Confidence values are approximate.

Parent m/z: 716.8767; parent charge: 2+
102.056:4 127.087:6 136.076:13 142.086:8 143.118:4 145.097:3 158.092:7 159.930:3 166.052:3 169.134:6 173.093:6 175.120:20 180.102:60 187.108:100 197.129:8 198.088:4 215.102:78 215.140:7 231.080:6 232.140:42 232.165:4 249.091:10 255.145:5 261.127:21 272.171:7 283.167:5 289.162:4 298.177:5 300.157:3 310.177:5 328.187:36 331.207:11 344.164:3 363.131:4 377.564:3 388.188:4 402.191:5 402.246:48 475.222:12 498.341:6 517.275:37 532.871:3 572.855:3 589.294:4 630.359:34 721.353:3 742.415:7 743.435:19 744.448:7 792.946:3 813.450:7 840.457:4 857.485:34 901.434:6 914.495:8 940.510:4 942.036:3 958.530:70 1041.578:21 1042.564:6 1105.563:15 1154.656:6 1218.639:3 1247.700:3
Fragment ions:
| m/z | ion |
|---|---|
| 175.12 | y1 |
| 232.14 | y2 |
| 331.21 | y3 |
| 402.25 | y4 |
| 517.28 | y5 |
| 630.36 | y6 |
| 743.44 | y7 |
| 857.49 | y8 |
| 958.53 | y9 |
| 1105.56 | y10 |
| 1218.64 | y11 |
| 215.10 | b2 |
| 328.19 | b3 |
| 475.22 | b4 |
| 158.09 | y1-NH3 |
| 840.46 | y8-NH3 |
| 940.51 | y9-H2O |
| 1154.66 | y11-CH4SO |
| 310.18 | b3-H2O |
| 187.11 | a2 |
| 231.08 | internal M(+15.99)T-H2O |
| 249.09 | internal M(+15.99)T |
| 261.13 | internal LM(+15.99) |
| 300.16 | internal LDA |
| 363.13 | internal M(+15.99)TN |
Top hit: DVLM(+15.99)TNLLDAVGR
Certainty: 99%
Next best: -
PTMs: oxidation on M4
Precursor mass error: -0.2 ppm
Explained intensity: 70%
Protein: UvrABC system protein A (uvrA2, Q0K0W6)
Measured neutral mass: 1431.739 Da
Stretches of unproven order: D1-V2

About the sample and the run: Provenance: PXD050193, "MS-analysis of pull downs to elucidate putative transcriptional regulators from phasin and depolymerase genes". Species of origin: Cupriavidus necator H16. Biotinylated promoter DNA on streptavidin magnetic beads pulled down proteins from French-press lysates. Eluates were separated by SDS-PAGE, then in-gel reduced, alkylated and trypsin-digested, and desalted on C18 StageTips. Analysis used a 50 cm C18 nanoLC column on a Q Exactive HF, DDA top10 HCD. Conditions of this sample: strain: Re2058/pCB113 (derived from H16); material: promoter pull-down eluate from crude protein extract; medium: mineral salts medium with canola oil and urea; treatment: promoter DNA pull-down. Protein cleavage by trypsin. Instrument = Q Exactive HF. Fragment peaks have been charge-reduced to 1+ wherever their charge could be determined.